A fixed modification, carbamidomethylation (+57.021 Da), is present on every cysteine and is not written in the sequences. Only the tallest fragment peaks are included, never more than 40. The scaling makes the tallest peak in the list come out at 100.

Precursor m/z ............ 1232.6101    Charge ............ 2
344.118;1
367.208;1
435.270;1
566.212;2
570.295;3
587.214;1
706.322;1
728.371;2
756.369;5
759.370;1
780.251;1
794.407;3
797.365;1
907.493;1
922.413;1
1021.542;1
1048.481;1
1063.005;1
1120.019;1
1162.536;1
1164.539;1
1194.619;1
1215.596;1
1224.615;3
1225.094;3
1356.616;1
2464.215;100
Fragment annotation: 794.407 -> y7, 907.493 -> y8, 1021.542 -> y9, 570.295 -> b5, 756.369 -> b6, 1162.536 -> b10
Putative peptide: ILNNDWGSFDPLANLGQELYGK, 90%
Modifications: none | Theoretical neutral mass: 2463.2070 Da | Matched intensity: 10% | Backbone bonds with an ion: 6 of 21 | Source protein: Glyoxylate/hydroxypyruvate reductase B (SAMN05444388_11384, A0A1M5UBF2) | Position in protein: 126-147 | Protein's organism: Flavobacterium johnsoniae | Neutral mass: 2463.206 Da

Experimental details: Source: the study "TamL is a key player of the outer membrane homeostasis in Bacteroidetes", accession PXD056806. The analysed material came from Flavobacterium johnsoniae. Sample details: medium: CYE medium. The proteins had been digested by trypsin. Which instrument? timsTOF Pro.